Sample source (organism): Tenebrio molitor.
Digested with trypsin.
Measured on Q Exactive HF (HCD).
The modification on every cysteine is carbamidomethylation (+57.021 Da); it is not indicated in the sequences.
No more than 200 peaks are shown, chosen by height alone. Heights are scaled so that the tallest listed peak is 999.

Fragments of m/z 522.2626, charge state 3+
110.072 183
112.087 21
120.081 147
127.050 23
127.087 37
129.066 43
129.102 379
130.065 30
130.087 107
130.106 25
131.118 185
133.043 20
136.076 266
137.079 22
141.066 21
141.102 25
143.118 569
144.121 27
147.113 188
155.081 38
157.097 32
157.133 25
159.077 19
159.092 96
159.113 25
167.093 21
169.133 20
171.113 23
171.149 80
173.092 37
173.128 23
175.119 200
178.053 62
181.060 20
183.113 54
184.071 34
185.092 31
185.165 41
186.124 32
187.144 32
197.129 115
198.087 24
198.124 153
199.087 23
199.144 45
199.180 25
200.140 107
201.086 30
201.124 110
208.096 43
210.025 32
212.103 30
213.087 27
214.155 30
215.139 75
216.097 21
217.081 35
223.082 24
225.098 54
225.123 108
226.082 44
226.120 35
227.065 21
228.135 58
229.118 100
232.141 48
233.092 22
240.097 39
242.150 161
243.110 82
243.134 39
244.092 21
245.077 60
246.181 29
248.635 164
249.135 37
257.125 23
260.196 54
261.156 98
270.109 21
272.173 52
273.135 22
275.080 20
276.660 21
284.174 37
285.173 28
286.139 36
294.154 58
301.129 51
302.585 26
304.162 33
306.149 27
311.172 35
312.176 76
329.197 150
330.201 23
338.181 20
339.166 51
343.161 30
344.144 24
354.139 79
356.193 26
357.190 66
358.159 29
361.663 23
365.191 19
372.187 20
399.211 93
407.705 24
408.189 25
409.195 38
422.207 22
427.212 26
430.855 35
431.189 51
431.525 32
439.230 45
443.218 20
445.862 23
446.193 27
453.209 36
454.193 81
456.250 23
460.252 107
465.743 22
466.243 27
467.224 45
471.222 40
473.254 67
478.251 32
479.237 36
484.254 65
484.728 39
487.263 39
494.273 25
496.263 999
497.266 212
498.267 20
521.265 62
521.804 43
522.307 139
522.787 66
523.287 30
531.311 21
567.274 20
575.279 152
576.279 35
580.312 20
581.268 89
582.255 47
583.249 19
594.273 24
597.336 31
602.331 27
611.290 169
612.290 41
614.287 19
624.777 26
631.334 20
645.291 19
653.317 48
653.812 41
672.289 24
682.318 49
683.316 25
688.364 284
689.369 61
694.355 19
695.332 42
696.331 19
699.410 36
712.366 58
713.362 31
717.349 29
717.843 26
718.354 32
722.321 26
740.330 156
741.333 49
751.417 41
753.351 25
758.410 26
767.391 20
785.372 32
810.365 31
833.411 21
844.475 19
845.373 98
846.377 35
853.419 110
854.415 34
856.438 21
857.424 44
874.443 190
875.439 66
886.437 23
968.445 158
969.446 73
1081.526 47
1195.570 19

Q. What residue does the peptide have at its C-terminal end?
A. Residue: arginine (R).

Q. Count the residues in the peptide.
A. 13 residues.

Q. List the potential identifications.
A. LQQNIDLEDPSHR [confident]

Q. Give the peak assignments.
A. y1 175.12, y2 312.18, y3 399.21, y4 496.26, y4++ 248.64, y5 611.29, y5++ 306.15, y6 740.33, y7 853.42, y7++ 427.21, y8 968.45, y8++ 484.73, y9 1081.53, y10 1195.57, b2 242.15, b4 484.25, b5 597.34, b6 712.37, y4-H2O 478.25, y4-NH3 479.24, y6-H2O 722.32, y6-H2O++ 361.66, y11-H2O++ 653.32, y12-H2O++ 717.35, b2-NH3 225.12, b4-H2O 466.24, b4-NH3 467.22, b5-NH3 580.31, b6-H2O 694.36, b6-NH3 695.33, a2 214.16, int. NID 343.16, int. QNI 356.19, int. DLE 358.16, int. QNID 471.22, immonium H 110.07, immonium R-NH3 112.09, y4++ M+1 249.14, y4 M+1 497.27, y4 M+2 498.27, y5 M+1 612.29, b6-NH3 M+1 696.33, y6 M+1 741.33, y7 M+1 854.42, y8 M+1 969.45

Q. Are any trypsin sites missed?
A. No missed cleavages.

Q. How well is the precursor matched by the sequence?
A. The theoretical m/z is 522.2620, which gives an error of +1.2 ppm.